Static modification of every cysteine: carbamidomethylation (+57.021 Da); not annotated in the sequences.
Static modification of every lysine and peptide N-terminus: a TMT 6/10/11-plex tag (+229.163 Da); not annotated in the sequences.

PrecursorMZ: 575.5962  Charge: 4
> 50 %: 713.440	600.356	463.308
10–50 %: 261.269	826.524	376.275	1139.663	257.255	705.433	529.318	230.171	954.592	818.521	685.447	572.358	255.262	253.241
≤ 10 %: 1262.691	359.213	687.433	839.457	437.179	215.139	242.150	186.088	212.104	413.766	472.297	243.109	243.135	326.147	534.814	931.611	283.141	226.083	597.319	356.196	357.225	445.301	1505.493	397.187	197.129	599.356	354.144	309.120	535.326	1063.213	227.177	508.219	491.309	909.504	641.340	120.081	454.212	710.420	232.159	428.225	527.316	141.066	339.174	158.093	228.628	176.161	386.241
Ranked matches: {"EIGAILQNAGTAILELSK": "99%"}
Formula: C97[13C]8H181N23[15N]2O31
Monoisotopic mass: 2298.3564 Da
Explained intensity: 73%
Backbone bonds with an ion: 13 of 17
Protein match: Mediator of RNA polymerase II transcription subunit 11 (Med11, Q9D8C6)
Protein's organism: Mus musculus
Measured neutral mass: 2298.356 Da
Residues the ladder does not order: N8-A9, G10-A12, E15-L16
Fragment assignments: 376.275 -> y1, 463.308 -> y2, 232.159 -> y2(2+), 705.433 -> y4, 818.521 -> y5, 931.611 -> y6, 359.213 -> b1, 472.297 -> b2, 529.318 -> b3, 600.356 -> b4, 713.440 -> b5, 826.524 -> b6, 954.592 -> b7, 1139.663 -> b9, 445.301 -> y2-18, 572.358 -> a4, 685.447 -> a5, 158.093 -> int. NA-28, 186.088 -> int. NA, 215.139 -> int. LE-28, 227.177 -> int. IL, 242.150 -> int. LQ, 243.109 -> int. QN, 243.135 -> int. LE, 230.171 -> tag ion

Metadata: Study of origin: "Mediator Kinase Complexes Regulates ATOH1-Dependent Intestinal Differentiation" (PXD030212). The analysed material came from Mus musculus. The sample: material: small intestinal organoids. The protease here was trypsin. Instrument of acquisition: Orbitrap Exploris 480.